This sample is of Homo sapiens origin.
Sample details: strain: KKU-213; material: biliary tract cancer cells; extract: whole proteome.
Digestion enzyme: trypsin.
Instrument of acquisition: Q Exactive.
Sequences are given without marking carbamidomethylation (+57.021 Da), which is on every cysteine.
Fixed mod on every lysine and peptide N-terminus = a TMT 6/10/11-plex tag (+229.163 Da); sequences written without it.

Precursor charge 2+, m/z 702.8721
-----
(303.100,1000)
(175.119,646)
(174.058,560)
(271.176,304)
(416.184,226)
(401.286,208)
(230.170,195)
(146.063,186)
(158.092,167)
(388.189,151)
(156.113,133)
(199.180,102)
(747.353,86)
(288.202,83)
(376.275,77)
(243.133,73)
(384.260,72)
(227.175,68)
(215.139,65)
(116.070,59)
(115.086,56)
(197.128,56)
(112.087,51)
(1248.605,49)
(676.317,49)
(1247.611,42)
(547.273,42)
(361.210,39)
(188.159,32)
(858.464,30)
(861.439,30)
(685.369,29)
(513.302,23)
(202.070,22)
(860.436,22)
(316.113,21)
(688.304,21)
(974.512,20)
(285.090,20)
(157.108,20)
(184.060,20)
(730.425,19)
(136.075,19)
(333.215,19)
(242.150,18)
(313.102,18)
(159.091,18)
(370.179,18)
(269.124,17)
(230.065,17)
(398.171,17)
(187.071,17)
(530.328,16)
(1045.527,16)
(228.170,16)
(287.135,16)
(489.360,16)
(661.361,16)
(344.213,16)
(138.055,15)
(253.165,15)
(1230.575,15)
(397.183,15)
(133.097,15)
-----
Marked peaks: [(112.087, "immonium R-NH3"), (157.108, "y1-H2O"), (158.092, "y1-NH3"), (175.119, "y1"), (230.170, "intact tag"), (287.135, "y2-NH3"), (316.113, "ADE internal"), (333.215, "a1"), (361.210, "b1"), (547.273, "b3"), (676.317, "b4"), (747.353, "b5"), (858.464, "y7"), (860.436, "b6")]
Ranking:
1. MADEAILQER - 99%
Mods: only the fixed ones
Molecular formula: C56[13C]4H102N15[15N]O20S
Monoisotopic mass: 1403.7282 Da
Backbone bonds with an ion: 6 of 9
Protein match: Nuclear receptor coactivator 5 (NCOA5, Q9HCD5)
Protein positions: 316-325
Taxon: Homo sapiens
Neutral mass: 1403.730 Da